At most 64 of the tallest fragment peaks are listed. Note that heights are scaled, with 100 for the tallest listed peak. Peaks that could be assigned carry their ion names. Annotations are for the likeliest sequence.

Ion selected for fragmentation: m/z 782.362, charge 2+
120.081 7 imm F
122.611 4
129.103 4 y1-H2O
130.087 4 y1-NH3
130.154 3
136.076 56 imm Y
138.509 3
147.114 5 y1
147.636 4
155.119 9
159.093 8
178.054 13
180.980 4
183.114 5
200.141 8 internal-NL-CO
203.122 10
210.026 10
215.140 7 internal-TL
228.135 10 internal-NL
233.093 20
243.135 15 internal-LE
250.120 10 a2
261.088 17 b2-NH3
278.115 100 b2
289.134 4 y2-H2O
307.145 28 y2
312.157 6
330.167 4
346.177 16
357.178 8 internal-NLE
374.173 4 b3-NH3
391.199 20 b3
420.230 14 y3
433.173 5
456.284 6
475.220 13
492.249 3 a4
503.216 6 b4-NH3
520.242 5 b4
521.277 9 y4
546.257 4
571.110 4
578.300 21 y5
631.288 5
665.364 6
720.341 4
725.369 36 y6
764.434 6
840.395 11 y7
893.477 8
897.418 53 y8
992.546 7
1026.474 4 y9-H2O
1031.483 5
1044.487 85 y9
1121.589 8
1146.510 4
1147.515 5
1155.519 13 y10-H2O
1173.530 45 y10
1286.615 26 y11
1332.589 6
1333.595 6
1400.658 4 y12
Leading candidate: YNLEFGDFGTLC(+57.02)K (firm, 99%)
Molecular formula: C71H102N16O22S; Matched intensity: 75%; Bond coverage: 12 of 12; Measured neutral mass: 1562.709 Da; Residues whose order the peaks leave open: none

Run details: The sample was obtained from Candidatus Kuenenia stuttgartensis. Sample details: run type: fraction series; strain: CSTR1; material: cell extract; extract: size exclusion fraction F4 (0.5 mL); fraction: F4. Digestion protease: trypsin. Run on Orbitrap Fusion, fragmented with HCD.